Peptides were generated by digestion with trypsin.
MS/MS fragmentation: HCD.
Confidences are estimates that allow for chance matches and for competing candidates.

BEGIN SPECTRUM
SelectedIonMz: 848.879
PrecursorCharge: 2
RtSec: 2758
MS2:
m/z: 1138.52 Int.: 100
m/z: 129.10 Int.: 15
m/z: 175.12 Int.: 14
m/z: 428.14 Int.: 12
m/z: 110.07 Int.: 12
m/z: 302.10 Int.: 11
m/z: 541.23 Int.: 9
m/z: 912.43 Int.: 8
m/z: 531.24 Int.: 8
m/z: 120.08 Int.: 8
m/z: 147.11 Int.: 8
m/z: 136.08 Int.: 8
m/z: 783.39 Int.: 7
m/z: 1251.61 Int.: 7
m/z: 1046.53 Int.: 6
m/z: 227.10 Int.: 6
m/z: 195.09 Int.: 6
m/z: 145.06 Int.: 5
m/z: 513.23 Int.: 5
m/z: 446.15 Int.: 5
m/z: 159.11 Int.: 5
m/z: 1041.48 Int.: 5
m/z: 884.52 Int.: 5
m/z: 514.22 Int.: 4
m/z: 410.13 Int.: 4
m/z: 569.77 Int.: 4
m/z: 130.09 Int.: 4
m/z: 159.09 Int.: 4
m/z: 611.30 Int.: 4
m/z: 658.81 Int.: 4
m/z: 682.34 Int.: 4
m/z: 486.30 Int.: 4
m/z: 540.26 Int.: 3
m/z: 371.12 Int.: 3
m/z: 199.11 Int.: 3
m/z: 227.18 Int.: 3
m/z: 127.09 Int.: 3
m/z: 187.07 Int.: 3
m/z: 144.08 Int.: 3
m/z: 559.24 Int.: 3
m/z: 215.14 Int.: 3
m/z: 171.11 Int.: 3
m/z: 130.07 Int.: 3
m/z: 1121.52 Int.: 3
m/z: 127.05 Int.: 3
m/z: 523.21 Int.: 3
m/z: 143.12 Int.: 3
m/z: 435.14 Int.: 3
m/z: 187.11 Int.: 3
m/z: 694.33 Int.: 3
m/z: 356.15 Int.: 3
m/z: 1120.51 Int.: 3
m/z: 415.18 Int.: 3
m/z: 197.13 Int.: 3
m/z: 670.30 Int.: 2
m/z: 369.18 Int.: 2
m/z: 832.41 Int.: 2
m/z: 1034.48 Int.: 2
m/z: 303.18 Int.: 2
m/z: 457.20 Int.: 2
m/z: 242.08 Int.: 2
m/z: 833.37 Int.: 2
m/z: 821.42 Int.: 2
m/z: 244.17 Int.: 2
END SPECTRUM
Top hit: GSN(+0.98)GELPEETAAAYMR (50%) or GSN(+0.98)GEIPEETAAAYMR (50%)
Interpreted peaks (best match): 127.05 [b2-H2O] | 136.08 [Imm-Y] | 145.06 [b2] | 175.12 [y1] | 187.07 [internal GE] | 199.11 [internal PE-CO] | 227.10 [internal PE] | 242.08 [b3-H2O] | 302.10 [internal N(+0.98)GE] | 356.15 [internal PEE] | 415.18 [internal N(+0.98)GEL] | 428.14 [b5-H2O] | 446.15 [b5] | 531.24 [a6] | 540.26 [y4] | 541.23 [b6-H2O] | 559.24 [b6] | 569.77 [y10²⁺] | 611.30 [y5] | 682.34 [y6] | 783.39 [y7] | 912.43 [y8] | 1041.48 [y9] | 1120.51 [y10-H2O] | 1121.52 [y10-H2O iso1] | 1138.52 [y10] | 1251.61 [y11]